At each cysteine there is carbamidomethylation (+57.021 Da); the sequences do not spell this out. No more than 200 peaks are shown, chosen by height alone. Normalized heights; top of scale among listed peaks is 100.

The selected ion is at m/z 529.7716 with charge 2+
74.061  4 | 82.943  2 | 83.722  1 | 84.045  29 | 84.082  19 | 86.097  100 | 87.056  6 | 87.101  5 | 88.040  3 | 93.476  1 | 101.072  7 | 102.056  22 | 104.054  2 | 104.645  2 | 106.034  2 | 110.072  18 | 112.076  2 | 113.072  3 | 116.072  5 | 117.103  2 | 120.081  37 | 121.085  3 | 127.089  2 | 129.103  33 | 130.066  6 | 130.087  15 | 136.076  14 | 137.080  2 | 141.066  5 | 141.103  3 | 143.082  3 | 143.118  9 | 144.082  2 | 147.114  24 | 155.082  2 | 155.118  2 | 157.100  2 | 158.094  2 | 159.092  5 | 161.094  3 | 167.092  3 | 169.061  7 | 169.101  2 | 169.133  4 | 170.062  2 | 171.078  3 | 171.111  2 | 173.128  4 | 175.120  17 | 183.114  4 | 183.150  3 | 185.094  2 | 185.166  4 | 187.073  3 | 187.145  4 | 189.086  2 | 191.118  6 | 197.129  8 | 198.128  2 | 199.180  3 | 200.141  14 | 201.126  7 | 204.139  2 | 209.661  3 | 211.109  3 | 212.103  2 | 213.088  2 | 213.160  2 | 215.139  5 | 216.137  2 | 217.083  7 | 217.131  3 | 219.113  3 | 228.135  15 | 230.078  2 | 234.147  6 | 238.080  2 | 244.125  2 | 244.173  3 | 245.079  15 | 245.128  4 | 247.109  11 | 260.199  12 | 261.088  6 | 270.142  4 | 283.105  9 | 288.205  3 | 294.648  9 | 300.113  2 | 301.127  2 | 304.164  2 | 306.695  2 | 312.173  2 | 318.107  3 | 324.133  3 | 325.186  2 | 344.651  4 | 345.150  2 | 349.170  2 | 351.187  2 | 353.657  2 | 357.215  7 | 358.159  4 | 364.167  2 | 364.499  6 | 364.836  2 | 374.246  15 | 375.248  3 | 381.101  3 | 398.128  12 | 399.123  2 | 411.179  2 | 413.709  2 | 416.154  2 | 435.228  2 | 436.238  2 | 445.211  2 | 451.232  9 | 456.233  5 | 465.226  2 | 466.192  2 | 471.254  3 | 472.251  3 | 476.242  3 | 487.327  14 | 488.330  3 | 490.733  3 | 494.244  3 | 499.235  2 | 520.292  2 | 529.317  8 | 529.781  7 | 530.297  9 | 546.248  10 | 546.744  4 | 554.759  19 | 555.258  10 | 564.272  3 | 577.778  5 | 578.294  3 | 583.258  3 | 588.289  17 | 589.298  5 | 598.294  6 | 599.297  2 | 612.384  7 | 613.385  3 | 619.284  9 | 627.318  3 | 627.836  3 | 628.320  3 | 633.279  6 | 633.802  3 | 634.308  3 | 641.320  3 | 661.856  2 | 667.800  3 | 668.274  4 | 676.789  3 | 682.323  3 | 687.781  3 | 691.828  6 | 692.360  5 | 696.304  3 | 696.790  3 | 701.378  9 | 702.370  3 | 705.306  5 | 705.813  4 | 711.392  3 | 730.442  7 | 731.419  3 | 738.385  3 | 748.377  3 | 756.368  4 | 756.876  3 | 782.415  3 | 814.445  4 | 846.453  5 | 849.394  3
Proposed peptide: N[Deamidated]ELLHFER 75%
Measured neutral mass: 1057.529 Da
Peak labels: y1 175.120 | y2 304.164 | y3 451.232 | y4 588.289 | y4++ 294.648 | y5 701.378 | y5++ 351.187 | y6 814.445 | y7++ 472.251 | b2 245.079 | b3 358.159 | b4 471.254 | y1-NH3 158.094 | a1 88.040 | a2 217.083 | imm. E-H2O 84.045 | imm. L/I 86.097 | imm. E 102.056 | imm. H 110.072 | imm. F 120.081 | imm. L/I M+1 87.101 | imm. F M+1 121.085 | y4 M+1 589.298

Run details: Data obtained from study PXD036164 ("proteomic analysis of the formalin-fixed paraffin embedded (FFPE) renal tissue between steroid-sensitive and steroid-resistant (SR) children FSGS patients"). The sample material stems from Homo sapiens. Recorded for this sample: material: kidney biopsy, formalin-fixed paraffin-embedded; clinical group: focal segmental glomerulosclerosis (children). The digest was prepared with trypsin. Note that the data were acquired on Q Exactive HF with HCD fragmentation.